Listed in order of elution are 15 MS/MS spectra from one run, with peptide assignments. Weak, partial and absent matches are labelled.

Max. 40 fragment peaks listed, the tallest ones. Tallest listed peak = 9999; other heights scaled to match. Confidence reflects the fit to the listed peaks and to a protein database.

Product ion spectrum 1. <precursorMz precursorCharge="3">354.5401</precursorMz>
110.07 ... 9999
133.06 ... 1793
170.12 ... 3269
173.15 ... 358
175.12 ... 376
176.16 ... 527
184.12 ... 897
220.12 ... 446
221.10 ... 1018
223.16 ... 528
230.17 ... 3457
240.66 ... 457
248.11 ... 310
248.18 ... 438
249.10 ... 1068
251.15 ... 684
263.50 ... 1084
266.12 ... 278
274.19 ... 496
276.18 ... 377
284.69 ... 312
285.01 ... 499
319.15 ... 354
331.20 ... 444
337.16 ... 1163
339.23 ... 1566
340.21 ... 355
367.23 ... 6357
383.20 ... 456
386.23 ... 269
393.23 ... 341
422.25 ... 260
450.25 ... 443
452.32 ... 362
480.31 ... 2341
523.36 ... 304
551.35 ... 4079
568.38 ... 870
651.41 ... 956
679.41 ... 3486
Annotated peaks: 110.07 = immonium H, 133.06 = y1, 184.12 = b1 2+, 223.16 = int HL-CO, 230.17 = whole tag, 240.66 = b2 2+, 251.15 = int HL, 266.12 = int QH, 276.18 = b3 2+, 331.20 = b4-H2O 2+, 337.16 = int AQH, 339.23 = a1, 340.21 = b4 2+, 367.23 = b1, 383.20 = y3, 450.25 = int LAQH, 452.32 = a2, 480.31 = b2, 523.36 = a3, 551.35 = b3, 651.41 = a4, 679.41 = b4
ID: (+229.16)-HLAQHLN
Est. probability: 70%
Other possibilities: another sequence or form - 30%

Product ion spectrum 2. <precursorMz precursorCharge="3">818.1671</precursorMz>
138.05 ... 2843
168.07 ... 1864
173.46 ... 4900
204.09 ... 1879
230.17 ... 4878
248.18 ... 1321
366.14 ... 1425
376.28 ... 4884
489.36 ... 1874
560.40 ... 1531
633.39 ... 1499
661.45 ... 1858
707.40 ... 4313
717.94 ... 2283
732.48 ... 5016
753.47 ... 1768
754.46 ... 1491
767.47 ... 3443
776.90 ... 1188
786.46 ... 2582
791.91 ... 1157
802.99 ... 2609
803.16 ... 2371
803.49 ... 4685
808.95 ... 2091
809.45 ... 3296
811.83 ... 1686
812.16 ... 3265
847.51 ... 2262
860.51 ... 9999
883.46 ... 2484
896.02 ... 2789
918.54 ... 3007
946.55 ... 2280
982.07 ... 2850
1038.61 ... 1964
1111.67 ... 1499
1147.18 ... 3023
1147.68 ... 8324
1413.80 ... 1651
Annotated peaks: 230.17 = whole tag, 376.28 = y1, 489.36 = y2, 560.40 = y3, 661.45 = y4, 717.94 = b6 2+, 732.48 = y5, 767.47 = b7 2+, 802.99 = b8 2+, 803.49 = b8 2+ isotope, 811.83 = precursor-H2O 3+, 812.16 = precursor-NH3 3+, 847.51 = y6, 860.51 = b9 2+, 896.02 = b10 2+, 918.54 = y7, 946.55 = b11 2+, 982.07 = b12 2+, 1038.61 = b13 2+
ID: (+229.16)-K(+229.16)K(+229.16)QTC(+57.02)TVADATAIK(+229.16) picked at isotope +1
Est. probability: 99%

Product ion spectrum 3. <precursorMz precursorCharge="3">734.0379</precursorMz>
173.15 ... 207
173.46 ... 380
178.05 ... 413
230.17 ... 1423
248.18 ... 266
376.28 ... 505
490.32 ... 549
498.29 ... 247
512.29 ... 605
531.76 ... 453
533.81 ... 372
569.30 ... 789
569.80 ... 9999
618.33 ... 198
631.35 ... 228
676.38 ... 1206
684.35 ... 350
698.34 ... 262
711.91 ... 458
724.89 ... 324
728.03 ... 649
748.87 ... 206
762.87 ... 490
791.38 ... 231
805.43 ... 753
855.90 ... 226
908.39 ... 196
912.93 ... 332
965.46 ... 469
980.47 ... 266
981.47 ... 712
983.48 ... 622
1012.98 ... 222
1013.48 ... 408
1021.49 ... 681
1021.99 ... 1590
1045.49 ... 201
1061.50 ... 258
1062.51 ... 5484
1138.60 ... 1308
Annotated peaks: 230.17 = whole tag, 376.28 = y1, 490.32 = y2, 512.29 = b4 2+, 531.76 = y7 2+, 569.80 = b5 2+, 618.33 = b6 2+, 676.38 = y4, 698.34 = b7 2+, 728.03 = precursor-H2O 3+, 762.87 = b8 2+, 791.38 = b9 2+, 805.43 = y5, 855.90 = b10 2+, 912.93 = b11 2+, 965.46 = y6, 1062.51 = y7, 1138.60 = b5
ID: (+229.16)-FK(+229.16)C(+57.02)EDPC(+57.02)EGENK(+229.16)
Est. probability: 99%

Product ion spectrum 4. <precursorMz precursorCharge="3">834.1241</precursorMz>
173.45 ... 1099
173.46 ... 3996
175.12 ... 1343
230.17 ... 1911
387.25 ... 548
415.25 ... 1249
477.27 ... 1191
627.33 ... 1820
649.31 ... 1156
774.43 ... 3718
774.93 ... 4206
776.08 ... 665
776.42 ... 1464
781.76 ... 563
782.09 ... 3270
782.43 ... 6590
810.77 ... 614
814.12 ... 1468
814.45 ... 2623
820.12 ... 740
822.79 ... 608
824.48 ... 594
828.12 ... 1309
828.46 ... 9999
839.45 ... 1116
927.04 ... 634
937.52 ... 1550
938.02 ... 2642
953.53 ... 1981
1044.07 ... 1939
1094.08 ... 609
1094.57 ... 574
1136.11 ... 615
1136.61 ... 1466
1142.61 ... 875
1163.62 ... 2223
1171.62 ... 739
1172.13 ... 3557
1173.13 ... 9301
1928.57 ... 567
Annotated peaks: 175.12 = y1, 230.17 = whole tag, 387.25 = a2, 415.25 = b2, 477.27 = y5 2+, 627.33 = b4, 774.43 = b10 2+, 774.93 = b10 2+ isotope, 824.48 = y4, 828.12 = precursor-H2O 3+, 828.46 = precursor-NH3 3+, 937.52 = y11 2+, 938.02 = y11 2+ isotope, 953.53 = y5, 1163.62 = b14 2+
ID: (+229.16)-GQPDVVVK(+229.16)EDEEYK(+229.16)R plus a sodium ion in place of a proton (+21.982 Da), site not determined
Est. probability: 40%
Other possibilities: another sequence or form - 60%

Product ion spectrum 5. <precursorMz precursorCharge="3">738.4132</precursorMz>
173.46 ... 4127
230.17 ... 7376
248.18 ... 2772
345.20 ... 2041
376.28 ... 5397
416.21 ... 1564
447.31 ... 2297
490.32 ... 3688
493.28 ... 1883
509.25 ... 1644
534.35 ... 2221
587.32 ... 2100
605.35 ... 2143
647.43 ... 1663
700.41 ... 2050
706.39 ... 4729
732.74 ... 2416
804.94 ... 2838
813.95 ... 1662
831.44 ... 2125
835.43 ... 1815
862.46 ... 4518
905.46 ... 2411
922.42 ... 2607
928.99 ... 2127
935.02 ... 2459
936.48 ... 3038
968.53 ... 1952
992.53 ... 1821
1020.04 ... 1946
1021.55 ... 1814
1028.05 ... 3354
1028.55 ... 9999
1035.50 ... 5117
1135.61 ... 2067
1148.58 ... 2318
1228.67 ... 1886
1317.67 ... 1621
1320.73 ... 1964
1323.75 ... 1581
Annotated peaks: 230.17 = whole tag, 345.20 = b1, 376.28 = y1, 416.21 = y5-NH3 2+, 490.32 = y2, 493.28 = b6 2+, 587.32 = b3, 605.35 = y3, 700.41 = b4, 732.74 = precursor-NH3 3+, 804.94 = b12 2+, 813.95 = y12 2+, 862.46 = b13 2+, 905.46 = y6, 935.02 = y14 2+, 968.53 = b6-NH3, 1228.67 = y9
ID: (+229.16)-DLEIERPILGQN(+0.98)DNK(+229.16)
Est. probability: 95%

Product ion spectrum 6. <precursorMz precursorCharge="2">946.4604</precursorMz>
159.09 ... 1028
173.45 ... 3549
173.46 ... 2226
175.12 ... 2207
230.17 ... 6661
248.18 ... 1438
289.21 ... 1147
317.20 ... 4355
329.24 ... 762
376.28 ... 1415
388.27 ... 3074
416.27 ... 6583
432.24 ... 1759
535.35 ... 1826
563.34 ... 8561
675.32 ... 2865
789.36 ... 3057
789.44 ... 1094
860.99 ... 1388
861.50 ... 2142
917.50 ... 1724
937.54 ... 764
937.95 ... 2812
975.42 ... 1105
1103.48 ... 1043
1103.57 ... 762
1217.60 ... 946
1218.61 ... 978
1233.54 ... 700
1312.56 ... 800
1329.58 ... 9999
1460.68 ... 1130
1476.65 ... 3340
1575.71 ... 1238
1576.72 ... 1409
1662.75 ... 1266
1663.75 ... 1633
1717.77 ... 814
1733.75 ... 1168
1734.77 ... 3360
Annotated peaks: 159.09 = immonium W, 175.12 = y1, 230.17 = whole tag, 289.21 = a1, 317.20 = b1, 388.27 = a2, 416.27 = b2, 432.24 = y3, 535.35 = a3, 563.34 = b3, 675.32 = y5, 789.36 = y6, 789.44 = b5, 917.50 = b6, 937.95 = precursor-NH3 2+, 975.42 = y8, 1103.48 = y9, 1217.60 = b9, 1218.61 = b9 isotope, 1312.56 = y11-NH3, 1329.58 = y11, 1460.68 = b11, 1476.65 = y12, 1575.71 = y13, 1576.72 = y13 isotope
ID: (+229.16)-SVFPEQAN(+0.98)NNEWAR
Est. probability: 95%

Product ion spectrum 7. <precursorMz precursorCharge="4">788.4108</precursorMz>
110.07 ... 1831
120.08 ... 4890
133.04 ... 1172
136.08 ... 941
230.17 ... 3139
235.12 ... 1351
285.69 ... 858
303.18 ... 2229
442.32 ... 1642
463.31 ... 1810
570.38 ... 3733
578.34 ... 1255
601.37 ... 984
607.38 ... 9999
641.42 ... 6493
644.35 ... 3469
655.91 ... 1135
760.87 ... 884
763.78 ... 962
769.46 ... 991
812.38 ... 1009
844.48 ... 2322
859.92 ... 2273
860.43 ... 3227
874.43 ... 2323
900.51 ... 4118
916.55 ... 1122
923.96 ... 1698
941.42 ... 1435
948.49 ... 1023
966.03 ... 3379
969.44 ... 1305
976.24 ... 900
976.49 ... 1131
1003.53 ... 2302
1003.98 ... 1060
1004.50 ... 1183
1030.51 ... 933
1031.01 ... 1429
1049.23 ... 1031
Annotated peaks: 110.07 = immonium H, 120.08 = immonium F, 133.04 = immonium C(cam), 230.17 = whole tag, 607.38 = b7 2+, 655.91 = b8 2+, 812.38 = y6, 941.42 = y7, 969.44 = y15 2+
ID: (+229.16)-K(+229.16)IPSITDPHFIDNC(+57.02)IEAHNEWR
Est. probability: 60%
Other possibilities: another sequence or form - 40%

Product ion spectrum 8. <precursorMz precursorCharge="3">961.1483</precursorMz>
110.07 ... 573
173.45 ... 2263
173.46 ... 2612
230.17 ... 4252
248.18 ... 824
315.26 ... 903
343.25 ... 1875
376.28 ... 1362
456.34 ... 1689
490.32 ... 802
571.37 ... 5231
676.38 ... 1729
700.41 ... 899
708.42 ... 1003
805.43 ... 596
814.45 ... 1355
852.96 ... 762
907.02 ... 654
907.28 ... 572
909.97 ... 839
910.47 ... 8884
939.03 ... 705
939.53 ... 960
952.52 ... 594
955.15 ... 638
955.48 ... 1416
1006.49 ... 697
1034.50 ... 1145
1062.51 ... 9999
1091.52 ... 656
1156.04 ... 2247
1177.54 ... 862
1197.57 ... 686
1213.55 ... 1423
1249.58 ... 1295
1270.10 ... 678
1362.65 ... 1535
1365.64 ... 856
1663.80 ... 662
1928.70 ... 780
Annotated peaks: 230.17 = whole tag, 315.26 = a1, 343.25 = b1, 376.28 = y1, 456.34 = b2, 490.32 = y2, 571.37 = b3, 676.38 = y4, 700.41 = b4, 708.42 = b8 2+, 805.43 = y5, 814.45 = b5, 852.96 = b10 2+, 910.47 = b11 2+, 955.15 = precursor-H2O 3+, 955.48 = precursor-NH3 3+, 1006.49 = int PFK(+229.16)C(+57.02)ED, 1034.50 = y13 2+, 1062.51 = y7, 1091.52 = y14 2+, 1156.04 = y15 2+, 1177.54 = y8, 1213.55 = y16 2+, 1270.10 = y17 2+
ID: (+229.16)-LLN(+0.98)ENPFK(+229.16)C(+57.02)EDPC(+57.02)EGENK(+229.16)
Est. probability: 99%

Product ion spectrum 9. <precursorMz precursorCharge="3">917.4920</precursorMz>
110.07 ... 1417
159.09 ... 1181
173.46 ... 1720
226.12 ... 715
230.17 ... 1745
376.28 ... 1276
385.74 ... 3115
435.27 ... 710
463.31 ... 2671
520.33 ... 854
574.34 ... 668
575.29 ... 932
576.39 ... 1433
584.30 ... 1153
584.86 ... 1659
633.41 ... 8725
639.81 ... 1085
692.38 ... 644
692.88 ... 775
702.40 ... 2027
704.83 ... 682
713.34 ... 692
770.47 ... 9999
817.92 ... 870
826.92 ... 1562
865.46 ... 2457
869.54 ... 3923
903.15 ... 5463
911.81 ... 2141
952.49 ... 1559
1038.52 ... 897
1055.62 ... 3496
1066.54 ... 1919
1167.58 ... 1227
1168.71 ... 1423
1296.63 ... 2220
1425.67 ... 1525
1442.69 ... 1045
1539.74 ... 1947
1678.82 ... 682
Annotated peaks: 110.07 = immonium H, 159.09 = immonium W, 230.17 = whole tag, 376.28 = y1, 385.74 = y5 2+, 435.27 = y6 2+, 463.31 = y2, 574.34 = b4, 576.39 = y3, 584.86 = y8 2+, 633.41 = y4, 702.40 = b5, 770.47 = y5, 865.46 = b6, 869.54 = y6, 911.81 = precursor-NH3 3+, 952.49 = b7, 1055.62 = y7, 1066.54 = b8, 1167.58 = b9, 1168.71 = y8, 1296.63 = b10, 1425.67 = b11, 1678.82 = b13-NH3
ID: (+229.16)-GISSQYSNTEER(+0.98)LWVHGLSK(+229.16)
Est. probability: 90%

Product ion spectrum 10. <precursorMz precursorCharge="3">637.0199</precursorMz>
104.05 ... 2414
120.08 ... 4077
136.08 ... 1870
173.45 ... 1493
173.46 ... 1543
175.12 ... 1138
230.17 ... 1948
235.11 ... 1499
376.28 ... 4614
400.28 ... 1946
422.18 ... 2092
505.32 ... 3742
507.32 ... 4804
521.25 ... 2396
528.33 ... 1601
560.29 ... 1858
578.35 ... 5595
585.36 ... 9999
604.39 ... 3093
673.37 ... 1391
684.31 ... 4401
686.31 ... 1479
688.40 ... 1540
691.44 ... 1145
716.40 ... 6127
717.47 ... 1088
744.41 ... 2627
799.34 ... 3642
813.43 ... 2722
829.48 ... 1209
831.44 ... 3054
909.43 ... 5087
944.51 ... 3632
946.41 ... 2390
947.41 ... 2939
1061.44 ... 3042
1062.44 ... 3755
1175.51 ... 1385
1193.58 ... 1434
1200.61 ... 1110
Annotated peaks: 104.05 = immonium M, 230.17 = whole tag, 376.28 = y1, 507.32 = y2, 560.29 = b3, 578.35 = y3, 673.37 = b4, 691.44 = y4, 744.41 = b5, 813.43 = b6-H2O, 831.44 = b6
ID: (+229.16)-SENIASLGESLAMK(+229.16) picked at isotope +1
Est. probability: 99%

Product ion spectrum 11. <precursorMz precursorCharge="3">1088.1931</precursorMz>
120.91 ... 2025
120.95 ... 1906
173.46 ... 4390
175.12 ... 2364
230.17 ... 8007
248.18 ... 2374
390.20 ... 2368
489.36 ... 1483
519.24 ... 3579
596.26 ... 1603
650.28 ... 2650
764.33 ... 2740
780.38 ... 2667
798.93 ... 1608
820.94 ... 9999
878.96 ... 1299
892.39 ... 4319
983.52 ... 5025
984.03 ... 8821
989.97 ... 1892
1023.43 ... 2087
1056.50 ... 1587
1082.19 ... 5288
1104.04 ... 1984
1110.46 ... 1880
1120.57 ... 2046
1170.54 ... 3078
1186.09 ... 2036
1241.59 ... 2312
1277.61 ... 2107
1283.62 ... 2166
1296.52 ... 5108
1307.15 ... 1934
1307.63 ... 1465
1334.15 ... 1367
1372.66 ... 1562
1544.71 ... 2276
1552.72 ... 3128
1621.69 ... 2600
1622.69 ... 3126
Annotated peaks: 175.12 = y1, 230.17 = whole tag, 390.20 = b1, 519.24 = b2, 596.26 = y4, 650.28 = b3, 764.33 = b4, 780.38 = y6, 820.94 = y11 2+, 892.39 = b5, 983.52 = y14 2+, 984.03 = y14 2+ isotope, 989.97 = b13 2+, 1023.43 = b6, 1056.50 = y8, 1082.19 = precursor-NH3 3+, 1110.46 = b7, 1170.54 = y9, 1241.59 = b17 2+, 1283.62 = y10, 1296.52 = b9, 1621.69 = b12, 1622.69 = b12 isotope
ID: (+229.16)-C(+57.02)EMNQMSGEPLDK(+229.16)LNFEAINFC(+57.02)R picked at isotope +1
Est. probability: 90%

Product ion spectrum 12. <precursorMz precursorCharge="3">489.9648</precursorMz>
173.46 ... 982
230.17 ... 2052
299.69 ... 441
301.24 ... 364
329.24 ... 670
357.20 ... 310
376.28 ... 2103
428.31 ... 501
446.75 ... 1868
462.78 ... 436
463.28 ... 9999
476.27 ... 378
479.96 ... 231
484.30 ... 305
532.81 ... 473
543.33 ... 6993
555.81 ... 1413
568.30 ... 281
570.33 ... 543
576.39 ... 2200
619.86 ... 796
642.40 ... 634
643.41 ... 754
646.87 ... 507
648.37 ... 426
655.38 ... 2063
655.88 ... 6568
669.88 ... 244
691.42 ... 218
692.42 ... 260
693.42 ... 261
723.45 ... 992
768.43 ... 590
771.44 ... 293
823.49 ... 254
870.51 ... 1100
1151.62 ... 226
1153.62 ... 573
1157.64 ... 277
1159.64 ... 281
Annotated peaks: 230.17 = whole tag, 301.24 = a1, 329.24 = b1, 357.20 = y4 2+, 376.28 = y1, 428.31 = b2, 463.28 = y6 2+, 543.33 = b3, 570.33 = y8 2+, 576.39 = y3, 642.40 = b4
ID: (+229.16)-VVDVLDSIK(+229.16) with a sodium ion in place of a proton (+21.982 Da) (unlocalised)
Est. probability: 90%

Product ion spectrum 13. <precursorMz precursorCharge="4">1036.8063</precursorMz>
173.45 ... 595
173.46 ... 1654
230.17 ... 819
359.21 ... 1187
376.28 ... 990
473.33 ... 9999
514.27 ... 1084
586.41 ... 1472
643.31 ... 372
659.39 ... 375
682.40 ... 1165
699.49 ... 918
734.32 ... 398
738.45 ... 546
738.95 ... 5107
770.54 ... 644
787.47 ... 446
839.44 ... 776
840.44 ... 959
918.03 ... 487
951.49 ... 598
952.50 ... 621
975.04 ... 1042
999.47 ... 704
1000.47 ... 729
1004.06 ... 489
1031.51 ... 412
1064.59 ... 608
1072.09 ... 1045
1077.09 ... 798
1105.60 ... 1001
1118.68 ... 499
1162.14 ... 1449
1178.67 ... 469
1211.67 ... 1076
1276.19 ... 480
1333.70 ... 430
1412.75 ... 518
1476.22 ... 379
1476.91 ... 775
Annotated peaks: 230.17 = whole tag, 359.21 = b1, 376.28 = y1, 473.33 = y2, 586.41 = y3, 682.40 = b8 2+, 699.49 = y4, 738.95 = b9 2+, 770.54 = y5, 787.47 = b10 2+, 975.04 = b13 2+, 1077.09 = b15 2+, 1105.60 = b16 2+, 1162.14 = b17 2+, 1211.67 = b18 2+, 1276.19 = b19 2+, 1333.70 = b20 2+, 1412.75 = b22 2+
ID: (+229.16)-EPPPVK(+229.16)QELPPYN(+0.98)GFGLVEDSAQNC(+57.02)FALIPK(+229.16) picked at isotope +1
Est. probability: 90%

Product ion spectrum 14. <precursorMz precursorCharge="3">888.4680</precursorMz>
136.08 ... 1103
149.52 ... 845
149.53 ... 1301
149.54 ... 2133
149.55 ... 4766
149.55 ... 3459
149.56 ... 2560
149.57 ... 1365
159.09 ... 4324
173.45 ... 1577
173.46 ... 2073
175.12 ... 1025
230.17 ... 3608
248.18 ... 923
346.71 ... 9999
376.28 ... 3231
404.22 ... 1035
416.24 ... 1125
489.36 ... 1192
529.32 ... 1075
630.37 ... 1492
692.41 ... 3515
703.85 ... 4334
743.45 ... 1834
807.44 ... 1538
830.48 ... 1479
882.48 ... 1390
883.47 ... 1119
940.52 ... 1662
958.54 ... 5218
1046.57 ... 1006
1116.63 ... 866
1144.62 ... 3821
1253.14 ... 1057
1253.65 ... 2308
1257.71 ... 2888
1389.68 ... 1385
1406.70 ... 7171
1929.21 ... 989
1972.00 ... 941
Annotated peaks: 159.09 = immonium W, 230.17 = whole tag, 346.71 = y3 2+, 376.28 = y1, 404.22 = y4 2+, 416.24 = b2, 529.32 = b3, 630.37 = b4, 692.41 = y3, 703.85 = y9 2+, 743.45 = b5, 807.44 = y4, 830.48 = b6, 940.52 = b7-H2O, 958.54 = b7, 1116.63 = a8, 1144.62 = b8, 1257.71 = b9, 1389.68 = y9-NH3, 1406.70 = y9, 1972.00 = b15
ID: (+229.16)-GEITLSQWIPLMEEN(+0.98)C(+57.02)RK(+229.16)
Est. probability: 99%

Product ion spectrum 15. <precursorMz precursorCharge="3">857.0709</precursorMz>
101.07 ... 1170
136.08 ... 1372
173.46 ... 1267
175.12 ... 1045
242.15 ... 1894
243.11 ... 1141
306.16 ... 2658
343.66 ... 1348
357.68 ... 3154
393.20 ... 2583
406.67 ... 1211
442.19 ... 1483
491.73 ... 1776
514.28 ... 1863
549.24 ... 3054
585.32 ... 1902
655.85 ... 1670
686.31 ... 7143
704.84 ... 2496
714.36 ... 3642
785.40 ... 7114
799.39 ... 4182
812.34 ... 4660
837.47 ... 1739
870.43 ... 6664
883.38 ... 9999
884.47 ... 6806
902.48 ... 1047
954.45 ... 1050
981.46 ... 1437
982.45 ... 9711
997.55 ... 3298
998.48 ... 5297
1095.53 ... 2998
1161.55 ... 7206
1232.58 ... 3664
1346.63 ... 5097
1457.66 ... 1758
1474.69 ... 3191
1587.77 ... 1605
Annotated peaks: 101.07 = immonium Q, 136.08 = immonium Y, 175.12 = y1, 242.15 = int LQ, 243.11 = int QN, 306.16 = y2, 343.66 = y5 2+, 514.28 = b4-H3PO4, 549.24 = y4, 585.32 = b5-H3PO4, 686.31 = y5, 714.36 = b6-H3PO4, 785.40 = b7-H3PO4, 799.39 = y6, 812.34 = b6, 870.43 = y7, 883.38 = b7, 884.47 = b8-H3PO4, 954.45 = a8, 981.46 = y8-NH3, 982.45 = b8, 997.55 = b9-H3PO4, 998.48 = y8, 1095.53 = b9, 1161.55 = y9, 1232.58 = y10, 1346.63 = y11, 1457.66 = y12-NH3, 1474.69 = y12, 1587.77 = y13
ID: (+229.16)-GTGS(+79.97)AEAVLQNAYQAIHNEMR
Est. probability: 85%
Other possibilities: another sequence or form - 15%

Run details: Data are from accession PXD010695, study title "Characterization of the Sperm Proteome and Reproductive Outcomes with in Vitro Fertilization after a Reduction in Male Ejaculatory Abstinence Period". The sample under study is from Homo sapiens. Experimental condition: material: sperm from semen; clinical group: normal. Peptides were generated by digestion with trypsin. The fragmentation method was HCD, and the measurements were made on Orbitrap Fusion.